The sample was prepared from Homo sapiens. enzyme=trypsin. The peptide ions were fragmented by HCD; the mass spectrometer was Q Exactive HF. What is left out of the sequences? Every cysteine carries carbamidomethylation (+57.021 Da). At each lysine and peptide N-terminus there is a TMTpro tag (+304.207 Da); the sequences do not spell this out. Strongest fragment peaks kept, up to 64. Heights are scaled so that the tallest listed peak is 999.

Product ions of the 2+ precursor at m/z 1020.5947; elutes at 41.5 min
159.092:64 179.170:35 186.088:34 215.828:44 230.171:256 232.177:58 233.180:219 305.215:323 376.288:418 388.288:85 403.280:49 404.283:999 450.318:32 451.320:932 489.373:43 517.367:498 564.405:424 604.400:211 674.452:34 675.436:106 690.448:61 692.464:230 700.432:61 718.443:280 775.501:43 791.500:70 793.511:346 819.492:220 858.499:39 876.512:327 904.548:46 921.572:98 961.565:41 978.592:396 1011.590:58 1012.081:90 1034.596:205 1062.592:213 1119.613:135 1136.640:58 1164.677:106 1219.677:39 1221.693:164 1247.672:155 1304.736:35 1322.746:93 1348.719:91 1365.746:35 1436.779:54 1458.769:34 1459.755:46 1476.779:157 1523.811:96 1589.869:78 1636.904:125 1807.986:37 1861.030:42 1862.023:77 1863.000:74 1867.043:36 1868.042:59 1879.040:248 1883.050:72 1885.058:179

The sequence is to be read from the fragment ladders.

Precursor m/z 1020.5947, charge 2+, neutral mass 2039.175 Da.

Reading from the C-terminal end, the y series starts at water plus a proton (19.018):
y1 451.320: +432.302 = K(+304.21)
y2 564.405: +113.085 = L/I
y3 692.464: +128.059 = Q
y4 793.511: +101.047 = T
y5 921.572: +128.061 = Q
y6 978.592: +57.020 = G
y7 1164.677: +186.085 = W
y8 1221.693: +57.016 = G
y9 1322.746: +101.053 = T
y10 1436.779: +114.033 = N
y11 1523.811: +87.032 = S
y12 1636.904: +113.093 = L/I
Between the last y ion and the whole peptide (MH+): 403.28 = V with the terminal +304.21

Start at 1.007 (a proton) and follow the b series from the N-terminus:
b1 404.283: +403.276 = V with the terminal +304.21
b2 517.367: +113.084 = L/I
b3 604.400: +87.033 = S
b4 718.443: +114.043 = N
b5 819.492: +101.049 = T
b6 876.512: +57.020 = G
b7 1062.592: +186.080 = W
b8 1119.613: +57.021 = G
b9 1247.672: +128.059 = Q
b10 1348.719: +101.047 = T
b11 1476.779: +128.060 = Q
b12 1589.869: +113.090 = L/I
Last b ion to MH+ minus water: 432.30 = K(+304.21)

The peptide in the match is VLSNTGWGQTQIK, at 2039.166 Da by calculation. The masses do not tell L from I, so that choice is not read from the ladders.

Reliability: 99%
Annotated peaks: 159.092 -> imm(W) | 186.088 -> internal GQ | 305.215 -> tag ion | 376.288 -> a1 | 404.283 -> b1 | 451.320 -> y1 | 489.373 -> a2 | 517.367 -> b2 | 564.405 -> y2 | 604.400 -> b3 | 674.452 -> y3-H2O | 675.436 -> y3-NH3 | 690.448 -> a4 | 692.464 -> y3 | 700.432 -> b4-H2O | 718.443 -> b4 | 775.501 -> y4-H2O | 791.500 -> a5 | 793.511 -> y4 | 819.492 -> b5 | 858.499 -> b6-H2O | 876.512 -> b6 | 904.548 -> y5-NH3 | 921.572 -> y5 | 961.565 -> y6-NH3 | 978.592 -> y6 | 1011.590 -> precursor-H2O(2+) | 1012.081 -> precursor-NH3(2+) | 1034.596 -> a7 | 1062.592 -> b7 | 1119.613 -> b8 | 1164.677 -> y7 | 1219.677 -> a9 | 1221.693 -> y8 | 1247.672 -> b9 | 1304.736 -> y9-H2O | 1322.746 -> y9 | 1348.719 -> b10 | 1436.779 -> y10 | 1458.769 -> b11-H2O | 1459.755 -> b11-NH3 | 1476.779 -> b11 | 1523.811 -> y11 | 1589.869 -> b12 | 1636.904 -> y12